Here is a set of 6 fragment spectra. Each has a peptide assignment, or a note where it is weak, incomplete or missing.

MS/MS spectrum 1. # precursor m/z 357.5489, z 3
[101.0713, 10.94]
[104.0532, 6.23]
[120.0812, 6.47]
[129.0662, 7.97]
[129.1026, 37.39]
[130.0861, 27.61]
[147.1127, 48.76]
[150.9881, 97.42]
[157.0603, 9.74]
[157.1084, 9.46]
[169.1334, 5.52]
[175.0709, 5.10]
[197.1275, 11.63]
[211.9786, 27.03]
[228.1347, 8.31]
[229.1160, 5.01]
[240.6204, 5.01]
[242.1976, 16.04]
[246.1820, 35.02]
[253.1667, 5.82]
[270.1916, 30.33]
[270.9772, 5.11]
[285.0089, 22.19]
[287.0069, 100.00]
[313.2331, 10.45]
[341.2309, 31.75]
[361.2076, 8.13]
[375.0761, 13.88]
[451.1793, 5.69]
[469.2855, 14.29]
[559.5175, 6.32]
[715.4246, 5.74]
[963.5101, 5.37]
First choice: RLAQQIDVK
Estimated probability: 99%
Other candidates: none
Elemental formula: C46H83N15O14
Theoretical neutral mass: 1069.6244 Da
Matched intensity: 43%
Interpreted peaks: 147.1127 -> y1; 246.1820 -> y2; 361.2076 -> y3; 270.1916 -> b2; 341.2309 -> b3; 469.2855 -> b4; 129.1026 -> y1-H2O; 130.0861 -> y1-NH3; 253.1667 -> b2-NH3; 242.1976 -> a2; 313.2331 -> a3; 101.0713 -> imm. Q

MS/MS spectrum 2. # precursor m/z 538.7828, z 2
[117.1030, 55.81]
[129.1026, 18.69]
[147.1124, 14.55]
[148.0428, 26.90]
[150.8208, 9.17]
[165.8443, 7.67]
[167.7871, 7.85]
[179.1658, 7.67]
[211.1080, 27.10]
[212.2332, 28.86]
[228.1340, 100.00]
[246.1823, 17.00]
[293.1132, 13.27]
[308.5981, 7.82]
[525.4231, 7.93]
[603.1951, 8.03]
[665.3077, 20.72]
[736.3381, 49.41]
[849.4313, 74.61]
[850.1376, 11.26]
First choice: VQLAGDTTGSK
Estimated probability: 90%
Other candidates: none
Elemental formula: C44H77N13O18
Theoretical neutral mass: 1075.5510 Da
Matched intensity: 59%
Interpreted peaks: 147.1124 -> y1; 665.3077 -> y7; 736.3381 -> y8; 849.4313 -> y9; 228.1340 -> b2; 129.1026 -> y1-H2O; 211.1080 -> b2-NH3

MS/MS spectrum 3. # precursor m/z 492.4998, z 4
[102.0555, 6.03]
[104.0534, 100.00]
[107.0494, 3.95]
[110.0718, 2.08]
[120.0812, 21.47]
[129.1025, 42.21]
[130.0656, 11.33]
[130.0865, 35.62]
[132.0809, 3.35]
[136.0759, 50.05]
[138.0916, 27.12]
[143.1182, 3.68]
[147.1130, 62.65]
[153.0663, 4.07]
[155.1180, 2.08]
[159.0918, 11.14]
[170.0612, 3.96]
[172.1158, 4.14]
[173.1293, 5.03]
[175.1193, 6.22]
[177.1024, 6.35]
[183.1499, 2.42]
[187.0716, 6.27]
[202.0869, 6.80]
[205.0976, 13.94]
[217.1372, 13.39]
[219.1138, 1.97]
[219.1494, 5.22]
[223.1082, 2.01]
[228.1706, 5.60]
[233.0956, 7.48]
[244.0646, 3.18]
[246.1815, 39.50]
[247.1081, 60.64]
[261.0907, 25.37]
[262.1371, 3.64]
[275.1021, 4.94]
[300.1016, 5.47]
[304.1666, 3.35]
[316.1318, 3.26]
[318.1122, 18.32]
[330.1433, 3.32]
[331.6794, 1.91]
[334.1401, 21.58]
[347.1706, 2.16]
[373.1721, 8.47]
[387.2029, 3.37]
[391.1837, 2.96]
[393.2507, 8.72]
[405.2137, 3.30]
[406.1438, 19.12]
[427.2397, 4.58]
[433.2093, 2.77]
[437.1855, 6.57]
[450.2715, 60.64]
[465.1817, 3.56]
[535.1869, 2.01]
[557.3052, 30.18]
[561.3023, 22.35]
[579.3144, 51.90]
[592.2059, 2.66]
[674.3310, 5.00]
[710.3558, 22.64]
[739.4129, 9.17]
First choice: KLSYKDQLEWDGIEDK
Estimated probability: 60%
Other candidates: none
Interpreted peaks: 147.1130 -> y1; 262.1371 -> y2; 391.1837 -> y3; 129.1025 -> y1-H2O; 130.0865 -> y1-NH3; 373.1721 -> y3-H2O; 330.1433 -> y6-NH3++; 102.0555 -> imm. E; 136.0759 -> imm. Y; 159.0918 -> imm. W

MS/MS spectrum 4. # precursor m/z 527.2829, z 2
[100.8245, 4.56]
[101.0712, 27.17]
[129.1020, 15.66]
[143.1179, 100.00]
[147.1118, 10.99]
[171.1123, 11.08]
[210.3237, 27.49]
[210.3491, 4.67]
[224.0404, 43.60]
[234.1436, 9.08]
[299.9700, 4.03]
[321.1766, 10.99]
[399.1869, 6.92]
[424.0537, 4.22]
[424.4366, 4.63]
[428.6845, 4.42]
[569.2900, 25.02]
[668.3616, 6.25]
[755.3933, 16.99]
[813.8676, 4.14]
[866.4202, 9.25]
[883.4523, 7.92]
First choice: GIQSVTFSSK
Estimated probability: 99%
Other candidates: none
Elemental formula: C46H76N12O16
Theoretical neutral mass: 1052.5502 Da
Matched intensity: 70%
Interpreted peaks: 147.1118 -> y1; 234.1436 -> y2; 321.1766 -> y3; 569.2900 -> y5; 668.3616 -> y6; 755.3933 -> y7; 883.4523 -> y8; 171.1123 -> b2; 129.1020 -> y1-H2O; 866.4202 -> y8-NH3; 143.1179 -> a2; 101.0712 -> imm. Q

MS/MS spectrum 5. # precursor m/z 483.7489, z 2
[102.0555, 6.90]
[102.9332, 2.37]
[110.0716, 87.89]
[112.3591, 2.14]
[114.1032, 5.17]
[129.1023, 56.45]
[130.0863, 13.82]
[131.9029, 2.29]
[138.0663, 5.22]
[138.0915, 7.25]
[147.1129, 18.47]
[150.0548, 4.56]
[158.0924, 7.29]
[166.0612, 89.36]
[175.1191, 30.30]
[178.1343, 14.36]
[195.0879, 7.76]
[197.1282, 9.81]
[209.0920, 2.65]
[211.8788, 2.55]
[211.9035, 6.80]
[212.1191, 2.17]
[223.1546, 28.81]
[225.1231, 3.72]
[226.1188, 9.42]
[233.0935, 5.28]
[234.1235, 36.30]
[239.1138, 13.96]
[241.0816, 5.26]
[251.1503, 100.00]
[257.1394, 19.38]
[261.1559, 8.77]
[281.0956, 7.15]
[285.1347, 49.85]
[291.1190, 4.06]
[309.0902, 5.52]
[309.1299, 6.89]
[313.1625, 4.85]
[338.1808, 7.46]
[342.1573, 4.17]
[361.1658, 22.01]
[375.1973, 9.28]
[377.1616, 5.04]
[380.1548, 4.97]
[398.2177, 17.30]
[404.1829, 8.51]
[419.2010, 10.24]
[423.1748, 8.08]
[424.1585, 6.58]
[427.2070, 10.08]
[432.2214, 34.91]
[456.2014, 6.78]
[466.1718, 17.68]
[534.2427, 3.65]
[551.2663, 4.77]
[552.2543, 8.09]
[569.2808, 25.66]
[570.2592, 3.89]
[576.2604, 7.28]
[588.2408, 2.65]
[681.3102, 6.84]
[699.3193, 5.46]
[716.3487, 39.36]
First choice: IHFHGNNK
Estimated probability: 99%
Other candidates: none
Elemental formula: C43H63N15O11
Theoretical neutral mass: 965.4831 Da
Matched intensity: 58%
Interpreted peaks: 147.1129 -> y1; 261.1559 -> y2; 375.1973 -> y3; 432.2214 -> y4; 569.2808 -> y5; 716.3487 -> y6; 427.2070 -> y7++; 251.1503 -> b2; 398.2177 -> b3; 129.1023 -> y1-H2O; 130.0863 -> y1-NH3; 552.2543 -> y5-NH3; 699.3193 -> y6-NH3; 223.1546 -> a2; 195.0879 -> int. HG; 257.1394 -> int. HF-CO; 285.1347 -> int. HF; 309.1299 -> int. HGN; 342.1573 -> int. FHG; 423.1748 -> int. HGNN; 456.2014 -> int. FHGN; 110.0716 -> imm. H

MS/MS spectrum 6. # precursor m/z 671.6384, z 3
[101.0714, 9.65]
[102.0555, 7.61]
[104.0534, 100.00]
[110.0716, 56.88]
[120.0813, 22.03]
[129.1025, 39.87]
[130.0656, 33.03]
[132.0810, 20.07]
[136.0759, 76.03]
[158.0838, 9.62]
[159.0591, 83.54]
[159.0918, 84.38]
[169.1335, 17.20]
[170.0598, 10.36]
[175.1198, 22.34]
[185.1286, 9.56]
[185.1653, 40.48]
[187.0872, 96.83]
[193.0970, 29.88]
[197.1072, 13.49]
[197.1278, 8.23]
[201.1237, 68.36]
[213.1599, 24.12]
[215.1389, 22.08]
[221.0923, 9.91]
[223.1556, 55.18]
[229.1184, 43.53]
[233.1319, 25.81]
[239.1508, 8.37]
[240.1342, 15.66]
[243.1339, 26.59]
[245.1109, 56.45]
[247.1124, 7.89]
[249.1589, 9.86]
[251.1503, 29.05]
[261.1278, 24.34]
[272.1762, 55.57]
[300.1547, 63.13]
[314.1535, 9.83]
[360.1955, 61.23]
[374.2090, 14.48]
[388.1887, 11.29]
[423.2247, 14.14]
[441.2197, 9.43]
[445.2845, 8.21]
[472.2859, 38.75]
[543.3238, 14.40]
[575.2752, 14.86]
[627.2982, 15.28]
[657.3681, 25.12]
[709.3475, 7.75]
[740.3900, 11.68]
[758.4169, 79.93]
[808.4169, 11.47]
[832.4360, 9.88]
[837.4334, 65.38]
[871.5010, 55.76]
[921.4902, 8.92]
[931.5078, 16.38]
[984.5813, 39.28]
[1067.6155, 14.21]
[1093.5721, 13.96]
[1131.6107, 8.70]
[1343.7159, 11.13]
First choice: GYMM[Oxidation]TAYENVPLWHER
Estimated probability: 55%
Other candidates: GYM[Oxidation]MTAYENVPLWHER (prob. 35%)
Interpreted peaks (best match): 175.1198 -> y1; 441.2197 -> y3; 627.2982 -> y4; 314.1535 -> y4++; 740.3900 -> y5; 837.4334 -> y6; 221.0923 -> b2; 193.0970 -> a2; 102.0555 -> imm. E; 104.0534 -> imm. M; 110.0716 -> imm. H; 136.0759 -> imm. Y; 159.0918 -> imm. W

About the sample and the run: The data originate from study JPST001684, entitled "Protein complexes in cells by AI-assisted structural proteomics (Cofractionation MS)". Sample organism: Bacillus subtilis subsp. subtilis str. 168. Protease for the digest: trypsin. What were the spectra measured on? Q Exactive.